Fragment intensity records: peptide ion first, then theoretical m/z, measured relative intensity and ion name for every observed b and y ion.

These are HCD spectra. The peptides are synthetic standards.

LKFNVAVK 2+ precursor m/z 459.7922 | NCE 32
147.113	310	y1
242.186	170	b2
246.181	190	y2
317.218	220	y3
389.255	60	b3
403.250	549	y7^2+
416.287	100	y4
503.298	50	b4
530.330	150	y5
602.366	30	b5
673.403	50	b6
677.398	999	y6
772.472	20	b7
805.493	150	y7

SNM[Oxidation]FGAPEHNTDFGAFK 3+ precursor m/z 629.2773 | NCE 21
202.082	200	b2
349.118	233	b3
496.186	100	b4
518.746	33	y9^2+
569.308	67	y5
624.245	67	b6
631.794	733	y11^2+
667.312	166	y12^2+
695.823	999	y13^2+
769.357	932	y14^2+
842.875	533	y15^2+

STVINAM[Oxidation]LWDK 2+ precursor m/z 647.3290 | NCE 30
147.113	80	y1
189.087	320	b2
262.140	170	y2
288.155	350	b3
401.239	70	b4
448.219	200	y3
503.755	70	y8^2+
561.303	120	y4
586.320	40	b6
708.339	130	y5
779.376	330	y6
893.419	999	y7
1006.503	769	y8
1105.571	230	y9

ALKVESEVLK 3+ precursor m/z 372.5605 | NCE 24
147.113	310	y1
180.136	20	y3^2+
185.128	140	b2
260.197	280	y2
271.171	20	b5^2+
288.174	30	y5^2+
313.223	20	b3
314.687	20	b6^2+
359.265	260	y3
412.292	80	b4
466.277	999	y8^2+
488.308	130	y4
522.819	539	y9^2+
541.334	80	b5
575.340	270	y5
628.366	50	b6
704.383	260	y6
757.409	70	b7
803.451	559	y7
856.477	20	b8
931.546	20	y8

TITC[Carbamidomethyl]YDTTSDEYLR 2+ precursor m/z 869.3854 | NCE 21
175.119	60	y1
215.139	200	b2
288.203	50	y2
316.187	120	b3
451.266	60	y3
476.217	70	b4
580.309	50	y4
639.281	50	b5
695.336	70	y5
711.796	130	y11^2+
754.308	70	b6
762.320	999	y12^2+
782.368	170	y6
818.862	20	y13^2+
855.355	40	b7
883.416	170	y7
956.403	20	b8
984.463	170	y8
1099.490	320	y9
1158.462	10	b10
1262.554	280	y10
1287.505	20	b11
1422.584	160	y11
1450.568	10	b12
1523.632	240	y12

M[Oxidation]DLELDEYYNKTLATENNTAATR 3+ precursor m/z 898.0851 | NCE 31
175.119	320	y1
263.070	999	b2
276.167	80	y2
347.204	130	y3
376.154	899	b3
418.241	170	y4
489.236	20	y9^2+
505.196	350	b4
519.289	140	y5
618.280	60	b5
633.331	170	y6
695.868	90	y13^2+
733.307	70	b6
747.374	430	y7
752.889	40	y14^2+
834.421	110	y15^2+
862.350	30	b7
876.417	340	y8
915.953	50	y16^2+
977.465	629	y9
980.474	80	y17^2+
1037.987	120	y18^2+
1048.502	819	y10
1094.529	130	y19^2+
1159.051	100	y20^2+
1161.586	470	y11
1215.593	50	y21^2+
1262.634	549	y12
1390.729	130	y13
1504.771	100	y14

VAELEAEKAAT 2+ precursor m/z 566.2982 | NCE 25
120.066	430	y1
171.113	799	b2
191.103	180	y2
262.140	20	y3
300.155	909	b3
390.235	200	y4
413.239	320	b4
416.724	70	y8^2+
435.732	110	b8^2+
471.251	460	b9^2+
481.245	160	y9^2+
506.769	180	b10^2+
516.764	50	y10^2+
519.277	280	y5
542.282	240	b5
590.314	769	y6
613.319	120	b6
719.357	999	y7
742.362	130	b7
832.441	679	y8
870.457	110	b8
941.494	420	b9
961.484	549	y9
1012.531	470	b10
1032.521	250	y10

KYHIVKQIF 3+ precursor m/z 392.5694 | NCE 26
166.086	999	y1
215.116	40	b3^2+
271.658	20	b4^2+
279.170	60	y2
292.166	40	b2
317.700	10	y5^2+
321.192	20	b5^2+
374.242	40	y6^2+
385.240	80	b6^2+
407.229	30	y3
429.224	310	b3
442.771	50	y7^2+
449.269	250	b7^2+
505.811	270	b8^2+
524.303	150	y8^2+
535.324	210	y4
542.309	100	b4
634.392	200	y5
641.377	100	b5
747.476	40	y6
769.472	80	b6
897.531	40	b7

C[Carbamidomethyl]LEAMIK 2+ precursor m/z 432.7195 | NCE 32
147.113	649	y1
260.197	529	y2
274.122	260	b2
391.237	230	y3
403.165	190	b3
462.274	440	y4
474.202	240	b4
591.317	999	y5
605.242	30	b5
704.401	340	y6

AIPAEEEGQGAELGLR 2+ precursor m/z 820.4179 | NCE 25
185.128	10	b2
345.224	20	y3
458.309	20	y4
587.351	20	y5
715.410	50	y7
728.357	999	y14^2+
843.468	10	y8
900.490	60	y9
1029.532	40	y10
1158.575	40	y11
1287.618	30	y12
1358.655	20	y13
1455.707	40	y14